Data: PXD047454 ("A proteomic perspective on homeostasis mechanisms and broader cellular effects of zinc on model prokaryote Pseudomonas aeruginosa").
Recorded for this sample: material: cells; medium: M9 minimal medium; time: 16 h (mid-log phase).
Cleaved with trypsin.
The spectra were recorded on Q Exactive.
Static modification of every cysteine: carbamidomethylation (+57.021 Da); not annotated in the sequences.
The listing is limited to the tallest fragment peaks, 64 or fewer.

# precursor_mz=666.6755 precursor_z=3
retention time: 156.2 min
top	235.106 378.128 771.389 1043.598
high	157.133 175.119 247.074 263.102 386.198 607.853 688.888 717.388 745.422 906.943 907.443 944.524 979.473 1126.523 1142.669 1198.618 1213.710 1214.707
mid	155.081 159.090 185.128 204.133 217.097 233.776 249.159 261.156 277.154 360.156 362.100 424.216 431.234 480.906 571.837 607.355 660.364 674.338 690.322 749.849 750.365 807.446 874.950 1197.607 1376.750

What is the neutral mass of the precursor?
Using (m/z − 1.00728) × 3, the mass is 1997.005 Da.

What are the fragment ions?
204.133 = y2 | 235.106 = a2 | 247.074 = internal DM | 249.159 = internal LY-CO | 261.156 = y3 | 263.102 = b2 | 277.154 = internal LY | 360.156 = internal DML | 362.100 = internal DDM | 378.128 = b3 | 424.216 = y4 | 571.837 = y11(2+) | 607.355 = y12(2+) | 688.888 = y13(2+) | 717.388 = y7 | 745.422 = y14(2+) | 944.524 = y9 | 1043.598 = y10 | 1142.669 = y11 | 1213.710 = y12 | 1214.707 = y12 13C | 1376.750 = y13

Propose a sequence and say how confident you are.
FDDMLYAVVARPPVYGGK
Chance of being right: 0.99

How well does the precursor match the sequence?
m/z calculated: 666.6766. Resulting error: -1.7 ppm.